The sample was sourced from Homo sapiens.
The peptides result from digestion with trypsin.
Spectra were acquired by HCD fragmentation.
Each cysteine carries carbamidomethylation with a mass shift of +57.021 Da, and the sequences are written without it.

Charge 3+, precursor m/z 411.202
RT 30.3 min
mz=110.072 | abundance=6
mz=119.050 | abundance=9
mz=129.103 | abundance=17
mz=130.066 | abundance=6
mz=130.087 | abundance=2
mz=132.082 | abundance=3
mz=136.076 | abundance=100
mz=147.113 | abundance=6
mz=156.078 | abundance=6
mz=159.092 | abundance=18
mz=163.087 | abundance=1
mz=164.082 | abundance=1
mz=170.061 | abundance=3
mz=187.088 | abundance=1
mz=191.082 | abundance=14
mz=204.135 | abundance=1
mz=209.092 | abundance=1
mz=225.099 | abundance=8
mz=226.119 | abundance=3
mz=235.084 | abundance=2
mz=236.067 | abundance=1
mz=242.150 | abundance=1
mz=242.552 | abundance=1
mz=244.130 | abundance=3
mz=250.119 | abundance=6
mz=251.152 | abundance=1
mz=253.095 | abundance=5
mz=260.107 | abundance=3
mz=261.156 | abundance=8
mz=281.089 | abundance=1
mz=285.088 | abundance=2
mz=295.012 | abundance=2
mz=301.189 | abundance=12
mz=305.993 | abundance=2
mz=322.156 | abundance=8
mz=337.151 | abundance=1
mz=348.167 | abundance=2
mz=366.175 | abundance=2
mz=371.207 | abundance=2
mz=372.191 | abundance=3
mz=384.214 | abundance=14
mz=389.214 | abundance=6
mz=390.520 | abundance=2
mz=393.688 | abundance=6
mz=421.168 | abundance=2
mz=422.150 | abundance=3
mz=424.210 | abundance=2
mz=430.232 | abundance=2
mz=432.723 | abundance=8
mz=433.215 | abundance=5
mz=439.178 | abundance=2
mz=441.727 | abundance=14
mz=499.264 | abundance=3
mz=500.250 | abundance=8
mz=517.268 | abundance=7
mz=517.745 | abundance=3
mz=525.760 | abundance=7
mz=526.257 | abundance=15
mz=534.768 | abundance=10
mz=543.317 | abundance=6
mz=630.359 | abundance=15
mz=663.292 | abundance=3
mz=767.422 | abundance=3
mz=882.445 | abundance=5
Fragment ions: 147.11 [y1 +K], 261.16 [y2 +N], 389.21 [y3 +Q], 630.36 [y5 +LQ], 767.42 [y6 +H], 384.21 [y6(2+)], 882.45 [y7 +N[+0.9840]], 441.73 [y7(2+)], 534.77 [y8(2+) +W], 129.10 [y1-H2O], 130.09 [y1-NH3], 244.13 [y2-NH3], 371.21 [y3-H2O], 372.19 [y3-NH3], 499.26 [y4-H2O], 500.25 [y4-NH3], 433.22 [y7-NH3(2+)], 526.26 [y8-NH3(2+)], 322.16 [a2], 225.10 [N[+0.9840]H-CO internal], 242.15 [LQ internal], 251.15 [HL internal], 253.10 [N[+0.9840]H internal], 439.18 [WN[+0.9840]H internal], 110.07 [H immonium], 136.08 [Y immonium], 159.09 [W immonium]
Rank 1: YWN[+0.9840]HLQQNK, 0.99
Chemical formula: C56H78N16O16 | Matched intensity: 68% | Bonds covered: 7 of 8 | Precursor neutral mass: 1230.584 Da